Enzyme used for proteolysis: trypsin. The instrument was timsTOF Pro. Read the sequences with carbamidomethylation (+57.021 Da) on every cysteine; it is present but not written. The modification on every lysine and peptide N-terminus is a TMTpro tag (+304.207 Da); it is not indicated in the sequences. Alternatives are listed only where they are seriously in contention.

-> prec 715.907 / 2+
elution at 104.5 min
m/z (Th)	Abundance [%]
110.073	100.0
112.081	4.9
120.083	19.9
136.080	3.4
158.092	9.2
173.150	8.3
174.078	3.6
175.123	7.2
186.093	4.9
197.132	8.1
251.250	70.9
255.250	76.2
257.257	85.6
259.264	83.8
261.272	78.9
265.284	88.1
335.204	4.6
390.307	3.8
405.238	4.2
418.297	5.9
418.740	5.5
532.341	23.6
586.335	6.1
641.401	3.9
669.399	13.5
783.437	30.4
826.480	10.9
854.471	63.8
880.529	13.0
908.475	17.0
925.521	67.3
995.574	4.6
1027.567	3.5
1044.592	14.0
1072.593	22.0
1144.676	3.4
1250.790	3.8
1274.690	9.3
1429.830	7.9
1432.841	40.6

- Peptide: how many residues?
  10 residues long.

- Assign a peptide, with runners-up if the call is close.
  LNHNAAFVQI
Probability correct: 99%

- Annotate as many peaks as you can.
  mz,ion
418.30,b1
532.34,b2
669.40,b3
783.44,b4
854.47,b5
925.52,b6
1072.59,b7
586.34,b8++
418.74,b5-H2O++
908.48,b6-NH3
390.31,a1
641.40,a3
826.48,a5
1044.59,a7
110.07,immonium H
120.08,immonium F

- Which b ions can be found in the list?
  b1, b2, b3, b4, b5, b6, b7 and b8.

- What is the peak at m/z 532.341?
  m/z 532.341 is assigned as b2, that is, the first 2 residues (LN), charge 1+.

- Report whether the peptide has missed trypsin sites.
  Count: 0.

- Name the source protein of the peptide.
  Elongation factor G, mitochondrial (Gfm1, G3I518), residues 195 to 204.